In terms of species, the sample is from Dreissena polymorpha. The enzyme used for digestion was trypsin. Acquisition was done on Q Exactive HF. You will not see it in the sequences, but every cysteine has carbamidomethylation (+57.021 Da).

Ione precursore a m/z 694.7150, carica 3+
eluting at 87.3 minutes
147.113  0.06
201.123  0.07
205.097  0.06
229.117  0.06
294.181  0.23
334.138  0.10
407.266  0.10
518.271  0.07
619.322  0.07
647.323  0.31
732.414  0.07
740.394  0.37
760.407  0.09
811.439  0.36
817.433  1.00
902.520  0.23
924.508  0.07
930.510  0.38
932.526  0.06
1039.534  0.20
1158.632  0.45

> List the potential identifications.
1. RQGASFIGILDIAGFEIFK - 99%

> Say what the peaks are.
147.113 [y1], 201.123 [internal LD-CO], 205.097 [internal GF], 229.117 [internal LD], 294.181 [y2], 334.138 [internal GFE], 407.266 [y3], 647.323 [b6], 732.414 [a7], 740.394 [y6], 760.407 [b7], 811.439 [y7], 817.433 [b8], 902.520 [a9], 924.508 [y8], 930.510 [b9], 1039.534 [y9], 1158.632 [b11]

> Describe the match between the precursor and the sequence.
With a calculated m/z of 694.7176, the error comes to -3.7 ppm.